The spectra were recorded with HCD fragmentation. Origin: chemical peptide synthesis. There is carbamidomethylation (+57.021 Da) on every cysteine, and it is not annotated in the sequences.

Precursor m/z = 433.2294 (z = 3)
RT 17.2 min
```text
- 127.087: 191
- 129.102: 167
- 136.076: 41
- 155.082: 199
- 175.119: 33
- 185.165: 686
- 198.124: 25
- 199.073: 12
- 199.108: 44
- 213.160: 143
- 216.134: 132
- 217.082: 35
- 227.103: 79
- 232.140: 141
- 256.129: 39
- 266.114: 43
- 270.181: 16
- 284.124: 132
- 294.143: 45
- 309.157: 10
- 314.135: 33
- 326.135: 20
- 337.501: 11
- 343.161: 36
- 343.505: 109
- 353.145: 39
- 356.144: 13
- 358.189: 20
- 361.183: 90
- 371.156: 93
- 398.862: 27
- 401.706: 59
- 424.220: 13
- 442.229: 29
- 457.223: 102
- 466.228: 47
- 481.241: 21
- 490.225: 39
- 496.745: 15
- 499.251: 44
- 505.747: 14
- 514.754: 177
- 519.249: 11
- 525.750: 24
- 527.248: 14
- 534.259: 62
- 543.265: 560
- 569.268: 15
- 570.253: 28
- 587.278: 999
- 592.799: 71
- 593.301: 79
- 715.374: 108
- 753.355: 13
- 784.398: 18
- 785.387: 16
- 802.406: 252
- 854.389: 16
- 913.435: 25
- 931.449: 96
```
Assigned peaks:
175.119 y1 +R
232.140 y2 +G
361.183 y3 +E
490.225 y4 +E
587.278 y5 +P
294.143 y5^2
715.374 y6 +K
358.189 y6^2
802.406 y7 +S
401.706 y7^2
931.449 y8 +E
466.228 y8^2
514.754 y9^2 +P
343.505 y9^3
543.265 y10^2 +G
592.799 y11^2 +V
213.160 b2 +LV
270.181 b3 +G
569.268 y5-H2O
570.253 y5-NH3
784.398 y7-H2O
913.435 y8-H2O
457.223 y8-H2O^2
505.747 y9-H2O^2
534.259 y10-H2O^2
185.165 a2
127.087 GP-CO internal
155.082 GP internal
198.124 SK-H2O internal
199.073 ES-H2O internal
199.108 PE-CO internal
216.134 SK internal
217.082 ES internal
227.103 PE internal
266.114 GPE-H2O internal
284.124 GPE internal
314.135 PES internal
356.144 PEE internal
371.156 GPES internal
442.229 PESK internal
593.301 y11^2 iso1
Call: LVGPESKPEEGR
Confidence in the match: almost certain, 99%
PTMs: none; Cleavages seen: 11 of 11; Measured neutral mass: 1296.666 Da